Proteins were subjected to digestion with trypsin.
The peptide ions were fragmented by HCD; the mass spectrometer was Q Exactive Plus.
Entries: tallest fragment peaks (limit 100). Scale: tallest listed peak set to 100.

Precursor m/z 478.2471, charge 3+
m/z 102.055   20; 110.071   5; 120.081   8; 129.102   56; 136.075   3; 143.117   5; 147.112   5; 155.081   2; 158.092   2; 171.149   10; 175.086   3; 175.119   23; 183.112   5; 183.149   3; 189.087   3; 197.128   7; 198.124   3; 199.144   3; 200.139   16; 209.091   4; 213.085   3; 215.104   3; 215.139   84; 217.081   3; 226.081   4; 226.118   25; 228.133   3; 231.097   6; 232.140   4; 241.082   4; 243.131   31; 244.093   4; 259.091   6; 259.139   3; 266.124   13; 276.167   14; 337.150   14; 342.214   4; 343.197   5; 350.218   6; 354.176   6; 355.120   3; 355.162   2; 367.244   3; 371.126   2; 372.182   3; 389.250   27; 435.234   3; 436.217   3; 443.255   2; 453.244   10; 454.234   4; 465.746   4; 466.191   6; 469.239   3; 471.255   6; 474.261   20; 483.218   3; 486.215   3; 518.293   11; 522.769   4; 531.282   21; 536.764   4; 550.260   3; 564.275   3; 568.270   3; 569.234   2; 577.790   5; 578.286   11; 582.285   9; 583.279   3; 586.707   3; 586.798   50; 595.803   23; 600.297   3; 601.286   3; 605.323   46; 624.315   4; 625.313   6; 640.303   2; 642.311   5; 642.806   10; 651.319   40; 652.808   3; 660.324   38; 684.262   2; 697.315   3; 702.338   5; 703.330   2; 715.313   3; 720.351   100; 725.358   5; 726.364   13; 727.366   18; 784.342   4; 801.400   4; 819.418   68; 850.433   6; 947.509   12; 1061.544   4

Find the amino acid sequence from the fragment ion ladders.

At charge 3+, a precursor m/z of 478.2471 gives a neutral mass of 1431.719 Da.

The y-ion series, read from the C-terminus, with a start of 19.018 (water plus a proton):
y1 175.119: +156.101 = R
y2 276.167: +101.048 = T
y3 389.250: +113.083 = L/I
y4 518.293: +129.043 = E
y5 605.323: +87.030 = S
y6 720.351: +115.028 = D
y7 819.418: +99.067 = V
y8 947.509: +128.091 = K
Remainder from the last y ion to MH+: 485.22 = a stretch of undetermined residues

Starting from a proton (1.007), the b series reads from the N-terminus:
b2 243.131: +242.124 = possibly E + L/I, or K + N (order not shown)
b4 486.215: +243.084 = possibly D + Q, or E + N, or G + W (order not shown)

The steps fix [242.124 Da][243.084 Da]KVDSELTR, where a mass stands for residues that they leave open. I and L are not distinguished.

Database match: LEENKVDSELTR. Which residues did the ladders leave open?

242.124 = LE (calculated 242.127)
243.084 = EN (calculated 243.086)
Calculated mass 1431.721 Da; observed 1431.719 Da.

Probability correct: 0.99
Fragment ions: [(175.119, "y1 +R"), (276.167, "y2 +T"), (389.250, "y3 +L"), (518.293, "y4 +E"), (605.323, "y5 +S"), (720.351, "y6 +D"), (819.418, "y7 +V"), (947.509, "y8 +K"), (474.261, "y8++"), (531.282, "y9++ +N"), (595.803, "y10++ +E"), (660.324, "y11++ +E"), (243.131, "b2 +LE"), (486.215, "b4 +EN"), (158.092, "y1-NH3"), (259.139, "y2-NH3"), (702.338, "y6-H2O"), (703.330, "y6-NH3"), (801.400, "y7-H2O"), (465.746, "y8-NH3++"), (522.769, "y9-NH3++"), (586.798, "y10-H2O++"), (651.319, "y11-H2O++"), (215.139, "a2"), (189.087, "int(SE-CO)"), (215.104, "int(VD)"), (217.081, "int(SE)"), (226.081, "int(EN-H2O)"), (231.097, "int(EE-CO)"), (241.082, "int(EE-H2O)"), (244.093, "int(EN)"), (259.091, "int(EE)"), (342.214, "int(NKV)"), (343.197, "int(KVD)"), (471.255, "int(ENKV)"), (102.055, "immonium E")]